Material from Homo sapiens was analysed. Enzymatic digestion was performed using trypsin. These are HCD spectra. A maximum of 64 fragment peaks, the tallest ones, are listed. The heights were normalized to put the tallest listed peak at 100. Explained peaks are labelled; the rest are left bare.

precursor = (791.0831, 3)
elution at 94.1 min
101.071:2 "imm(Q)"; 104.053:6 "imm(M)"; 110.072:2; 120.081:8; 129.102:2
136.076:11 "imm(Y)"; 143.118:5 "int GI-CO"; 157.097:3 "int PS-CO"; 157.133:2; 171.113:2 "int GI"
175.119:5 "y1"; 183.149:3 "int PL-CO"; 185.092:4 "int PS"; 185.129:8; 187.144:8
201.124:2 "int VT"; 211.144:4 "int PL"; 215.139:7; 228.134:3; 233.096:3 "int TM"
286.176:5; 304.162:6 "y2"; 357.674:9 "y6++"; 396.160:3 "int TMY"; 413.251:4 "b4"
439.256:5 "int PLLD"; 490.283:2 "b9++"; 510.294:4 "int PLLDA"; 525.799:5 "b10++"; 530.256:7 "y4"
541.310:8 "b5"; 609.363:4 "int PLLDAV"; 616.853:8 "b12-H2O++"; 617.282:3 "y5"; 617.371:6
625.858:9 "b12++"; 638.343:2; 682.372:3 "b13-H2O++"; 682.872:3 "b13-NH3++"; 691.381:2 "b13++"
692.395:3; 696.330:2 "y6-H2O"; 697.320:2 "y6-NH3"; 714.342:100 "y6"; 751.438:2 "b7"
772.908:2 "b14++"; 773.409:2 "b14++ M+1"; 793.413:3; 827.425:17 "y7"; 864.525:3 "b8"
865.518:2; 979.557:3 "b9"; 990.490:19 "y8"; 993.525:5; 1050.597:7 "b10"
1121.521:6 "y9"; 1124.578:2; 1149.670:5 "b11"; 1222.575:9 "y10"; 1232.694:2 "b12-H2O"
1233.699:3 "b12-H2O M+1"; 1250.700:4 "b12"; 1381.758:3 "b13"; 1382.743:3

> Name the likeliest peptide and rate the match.
NKGIQPLLDAVTMYLPSPEER
Estimated probability: 99%

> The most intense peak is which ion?
The annotation at m/z 714.342 is y6, which stands for the last 6 residues (PSPEER), charge 1+.